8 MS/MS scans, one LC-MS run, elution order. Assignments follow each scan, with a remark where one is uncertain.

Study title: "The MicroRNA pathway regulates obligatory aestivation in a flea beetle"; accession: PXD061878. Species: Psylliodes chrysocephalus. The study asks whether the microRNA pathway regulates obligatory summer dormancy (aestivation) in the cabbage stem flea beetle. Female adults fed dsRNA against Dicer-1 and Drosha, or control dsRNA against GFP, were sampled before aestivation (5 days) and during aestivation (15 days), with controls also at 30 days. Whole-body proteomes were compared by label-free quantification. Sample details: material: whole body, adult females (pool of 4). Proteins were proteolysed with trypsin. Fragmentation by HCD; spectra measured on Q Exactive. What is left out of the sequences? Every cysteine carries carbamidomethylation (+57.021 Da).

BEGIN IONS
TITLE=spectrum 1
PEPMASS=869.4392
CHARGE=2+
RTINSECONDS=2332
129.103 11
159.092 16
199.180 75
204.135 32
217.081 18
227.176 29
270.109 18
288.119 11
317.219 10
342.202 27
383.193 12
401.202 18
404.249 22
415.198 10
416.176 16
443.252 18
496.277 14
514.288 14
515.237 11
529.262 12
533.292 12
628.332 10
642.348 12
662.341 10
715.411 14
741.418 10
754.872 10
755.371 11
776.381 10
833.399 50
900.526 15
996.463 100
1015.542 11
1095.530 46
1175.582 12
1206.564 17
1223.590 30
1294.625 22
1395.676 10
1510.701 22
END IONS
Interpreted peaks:
159.09,immonium W
415.20,b3
715.41,y7
754.87,y13++
755.37,y13++ 13C
900.53,y9
1015.54,y10
1175.58,y11
Peptide call: VEWFCN[+0.9840]GKPVTVGSR picked at isotope +1 [60%]

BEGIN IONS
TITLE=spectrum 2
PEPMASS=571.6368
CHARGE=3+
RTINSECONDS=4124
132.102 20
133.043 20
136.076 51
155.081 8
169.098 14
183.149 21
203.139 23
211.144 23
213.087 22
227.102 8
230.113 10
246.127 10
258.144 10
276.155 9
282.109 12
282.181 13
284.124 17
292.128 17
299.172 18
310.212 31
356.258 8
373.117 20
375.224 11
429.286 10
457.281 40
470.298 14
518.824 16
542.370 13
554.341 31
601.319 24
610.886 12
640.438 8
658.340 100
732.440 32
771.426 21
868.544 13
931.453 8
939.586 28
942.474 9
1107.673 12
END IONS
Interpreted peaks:
133.04,immonium C(cam)
183.15,a2
211.14,b2
258.14,y2-H2O
276.16,y2
284.12,int(GPE)
310.21,b3
373.12,int(PDC)
375.22,y3
429.29,a4
457.28,b4
601.32,y5
658.34,y6
771.43,y7
931.45,y8
942.47,b8
Peptide call: PIVFLPDCIGPEVEK [99%]
Precursor mass error: +1.8 ppm
Protein's organism: Psylliodes chrysocephalus

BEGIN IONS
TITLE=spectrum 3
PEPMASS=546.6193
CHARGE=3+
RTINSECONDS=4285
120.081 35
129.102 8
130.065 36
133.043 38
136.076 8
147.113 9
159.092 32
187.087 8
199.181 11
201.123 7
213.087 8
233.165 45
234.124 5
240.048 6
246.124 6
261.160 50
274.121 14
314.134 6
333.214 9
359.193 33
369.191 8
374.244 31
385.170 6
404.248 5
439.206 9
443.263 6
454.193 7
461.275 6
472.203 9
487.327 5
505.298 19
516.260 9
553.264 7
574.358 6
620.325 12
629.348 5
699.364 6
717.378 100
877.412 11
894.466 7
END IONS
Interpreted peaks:
120.08,immonium F
129.10,y1-H2O
133.04,immonium C(cam)
147.11,y1
159.09,immonium W
201.12,int(IS)
213.09,int(PD)
233.17,a2
246.12,int(SW-CO)
261.16,b2
274.12,int(SW)
314.13,int(PDT)
333.21,y3
359.19,y7++
374.24,b3
385.17,int(PDTA)
404.25,y4
439.21,y8++
461.28,int(FLIS)
472.20,int(PDTAS)
487.33,b4
505.30,y5
574.36,b5
620.33,y6
699.36,y7-H2O
717.38,y7
877.41,y8
Peptide call: LFLISWCPDTASVK picked at isotope +1 [99%]
Protein's organism: Psylliodes chrysocephalus

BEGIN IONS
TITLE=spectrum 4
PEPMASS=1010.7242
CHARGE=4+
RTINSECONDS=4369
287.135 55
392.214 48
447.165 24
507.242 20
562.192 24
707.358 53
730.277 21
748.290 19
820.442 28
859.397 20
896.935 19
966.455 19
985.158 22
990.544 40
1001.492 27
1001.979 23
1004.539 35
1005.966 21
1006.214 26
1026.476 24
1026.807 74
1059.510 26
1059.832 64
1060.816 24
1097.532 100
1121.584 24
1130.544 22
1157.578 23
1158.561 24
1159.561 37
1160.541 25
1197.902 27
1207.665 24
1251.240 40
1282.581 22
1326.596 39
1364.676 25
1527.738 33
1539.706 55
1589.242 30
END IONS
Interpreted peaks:
287.14,b3
392.21,y4
447.17,b4
507.24,y5
562.19,b5
707.36,y7
730.28,b7-H2O
748.29,b7
820.44,y8
990.54,y10
1005.97,prec-NH3++++
1006.21,prec-NH3++++ 13C
1026.81,y28+++
1059.83,y29+++
1097.53,y30+++
1121.58,y11
1130.54,y31+++
1159.56,b12
1197.90,y33+++
1251.24,y34+++
1282.58,y22-NH3++
1326.60,y23++
1364.68,y13
1527.74,y14
1539.71,y28++
1589.24,y29++
Peptide call: TGQCDSVIVGAANLAQHDEFQ[+0.9840]HMYNEMGLISLDGSTK picked at isotope +2 [25%]; else TGQCDSVIVGAANLAQ[+0.9840]HDEFQHMYNEMGLISLDGSTK picked at isotope +2 [25%]; else TGQCDSVIVGAANLAQHDEFQHMYNEMGLISLDGSTK picked at isotope +3 [25%]; else TGQCDSVIVGAAN[+0.9840]LAQHDEFQHMYNEMGLISLDGSTK picked at isotope +2 [10%]
Protein's organism: Psylliodes chrysocephalus

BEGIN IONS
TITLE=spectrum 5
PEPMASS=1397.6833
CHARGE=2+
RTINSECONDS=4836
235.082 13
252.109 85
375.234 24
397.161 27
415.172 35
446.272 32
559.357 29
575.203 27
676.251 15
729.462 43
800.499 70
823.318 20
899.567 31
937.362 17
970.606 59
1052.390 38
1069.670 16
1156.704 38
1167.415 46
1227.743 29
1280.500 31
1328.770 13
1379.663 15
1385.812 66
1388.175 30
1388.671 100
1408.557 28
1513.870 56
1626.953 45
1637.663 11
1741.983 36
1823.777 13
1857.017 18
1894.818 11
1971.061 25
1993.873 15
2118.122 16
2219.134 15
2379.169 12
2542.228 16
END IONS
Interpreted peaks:
235.08,b2-NH3
252.11,b2
375.23,y3
397.16,b3-H2O
415.17,b3
446.27,y4
559.36,y5
575.20,b4
676.25,b5
729.46,y7
800.50,y8
823.32,b6
899.57,y9
937.36,b7
970.61,y10
1052.39,b8
1069.67,y11
1156.70,y12
1167.42,b9
1227.74,y13
1280.50,b10
1385.81,y15
1388.18,prec-H2O++
1388.67,prec-NH3++
1408.56,b11
1513.87,y16
1626.95,y17
1637.66,b14
1741.98,y18
1823.78,b16
1857.02,y19
1894.82,b17
1971.06,y20
1993.87,b18
2118.12,y21
Peptide call: HNYCTFNDDIQGTASVAVAGLLASLR picked at isotope +1 [99%]
Protein's organism: Psylliodes chrysocephalus

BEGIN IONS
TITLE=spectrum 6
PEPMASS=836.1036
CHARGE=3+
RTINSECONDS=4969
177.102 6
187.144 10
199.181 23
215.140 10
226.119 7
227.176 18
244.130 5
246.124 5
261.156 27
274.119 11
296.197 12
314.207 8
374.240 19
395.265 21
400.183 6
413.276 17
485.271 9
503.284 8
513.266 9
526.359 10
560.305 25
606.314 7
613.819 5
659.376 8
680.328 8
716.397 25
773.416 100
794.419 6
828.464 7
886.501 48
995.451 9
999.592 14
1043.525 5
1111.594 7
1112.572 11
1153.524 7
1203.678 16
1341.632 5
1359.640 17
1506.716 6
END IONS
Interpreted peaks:
199.18,a2
227.18,b2
244.13,y2-NH3
261.16,y2
296.20,b3-H2O
314.21,b3
374.24,y3
395.27,b4-H2O
413.28,b4
485.27,y4-H2O
503.28,y4
526.36,b5
560.31,y5
659.38,y6
716.40,y7
773.42,y8
886.50,y9
999.59,y10
1043.53,b10
1203.68,y12
1341.63,b13-H2O
1359.64,b13
1506.72,b14
Peptide call: LISVIGDEDTCVGFLLGGVGEINK picked at isotope +1 [99%]
Protein's organism: Psylliodes chrysocephalus

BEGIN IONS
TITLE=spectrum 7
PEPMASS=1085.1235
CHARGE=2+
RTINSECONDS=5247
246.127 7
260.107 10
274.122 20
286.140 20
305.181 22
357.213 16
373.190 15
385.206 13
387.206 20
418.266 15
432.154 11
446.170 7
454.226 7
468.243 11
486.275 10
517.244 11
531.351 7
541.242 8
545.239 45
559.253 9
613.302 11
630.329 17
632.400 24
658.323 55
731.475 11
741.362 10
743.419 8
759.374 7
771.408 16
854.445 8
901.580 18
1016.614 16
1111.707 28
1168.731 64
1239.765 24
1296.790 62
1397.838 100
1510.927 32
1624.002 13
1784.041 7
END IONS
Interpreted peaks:
246.13,int(CL-CO)
260.11,int(VC)
274.12,int(CL)
286.14,b3
305.18,y3
357.21,a4
373.19,int(VCL)
385.21,b4
387.21,int(CLI)
418.27,y4
432.15,int(GDVC)
486.28,int(VCLI)
517.24,a5
531.35,y5
545.24,b5
630.33,a6
632.40,y6
658.32,b6
731.48,y7
771.41,b7
854.45,b8-H2O
901.58,y9
1111.71,y11
1168.73,y12
1239.77,y13
1296.79,y14
1397.84,y15
1510.93,y16
1624.00,y17
1784.04,y18
Peptide call: IGDVCLITGAGPIGLVTLLSAK picked at isotope +1 [99%]
Protein's organism: Psylliodes chrysocephalus

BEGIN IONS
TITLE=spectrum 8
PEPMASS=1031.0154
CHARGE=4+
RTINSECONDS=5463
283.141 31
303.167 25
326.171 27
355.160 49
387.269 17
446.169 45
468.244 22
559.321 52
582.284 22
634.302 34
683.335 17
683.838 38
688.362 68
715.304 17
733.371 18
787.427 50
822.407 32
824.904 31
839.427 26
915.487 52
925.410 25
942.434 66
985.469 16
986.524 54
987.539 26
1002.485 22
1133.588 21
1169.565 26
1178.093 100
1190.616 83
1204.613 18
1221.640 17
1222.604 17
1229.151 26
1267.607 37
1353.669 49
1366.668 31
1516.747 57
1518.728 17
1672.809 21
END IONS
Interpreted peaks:
326.17,int(PVE)
355.16,int(PQE)
387.27,y3
446.17,b4
468.24,int(PQEL)
559.32,y5
582.28,int(PQELN)
683.34,int(PQELNT)
688.36,y6
715.30,b7
787.43,y7
915.49,y8
925.41,b9-NH3
942.43,b9
986.52,y9
1133.59,y10
1169.57,y21-NH3++
1178.09,y21++
1190.62,y11
1267.61,b12
1353.67,y12
1366.67,b13
1516.75,y13
1672.81,y15
Peptide call: DLGCPTANLPVEVVNSVPQELNTGVYYGFAQVEGDIVR picked at isotope +1 [85%]
Protein's organism: Psylliodes chrysocephalus